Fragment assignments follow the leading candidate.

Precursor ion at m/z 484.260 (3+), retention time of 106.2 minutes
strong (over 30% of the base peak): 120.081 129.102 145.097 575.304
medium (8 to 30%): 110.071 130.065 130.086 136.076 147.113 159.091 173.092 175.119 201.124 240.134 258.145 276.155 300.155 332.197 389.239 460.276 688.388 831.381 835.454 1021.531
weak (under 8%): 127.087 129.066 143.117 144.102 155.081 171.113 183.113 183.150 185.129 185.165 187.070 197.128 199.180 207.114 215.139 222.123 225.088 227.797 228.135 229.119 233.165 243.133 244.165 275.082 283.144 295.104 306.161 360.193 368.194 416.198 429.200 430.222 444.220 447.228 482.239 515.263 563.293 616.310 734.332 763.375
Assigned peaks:
  147.113 y1 +K
  276.155 y2 +E
  389.239 y3 +L
  460.276 y4 +A
  575.304 y5 +D
  688.388 y6 +L
  835.454 y7 +F
  1021.531 y8 +W
  173.092 b2 +TA
  616.310 b5 +EKW
  763.375 b6 +F
  129.102 y1-H2O
  130.086 y1-NH3
  258.145 y2-H2O
  155.081 b2-H2O
  145.097 a2
  185.129 AL internal
  187.070 DA internal
  201.124 LD-CO internal
  215.139 LE-CO internal
  229.119 LD internal
  243.133 LE internal
  300.155 LDA internal
  429.200 DALE internal
  444.220 EKW internal
  515.263 AEKW internal
  120.081 immonium F
  159.091 immonium W
Proposed sequence: TAEKWFLDALEK
Estimated confidence: 0.90
PTMs: none | Calculated monoisotopic mass: 1449.7504 Da | Intensity explained: 67% | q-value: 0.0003 | Protein match: Cell division cycle protein 16 homolog (Cdc16, Q8R349) | Precursor neutral mass: 1449.758 Da

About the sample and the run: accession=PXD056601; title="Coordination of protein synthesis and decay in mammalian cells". Species of origin: Mus musculus. For digestion, trypsin was used. How were the spectra acquired? On Orbitrap Exploris 480, using HCD.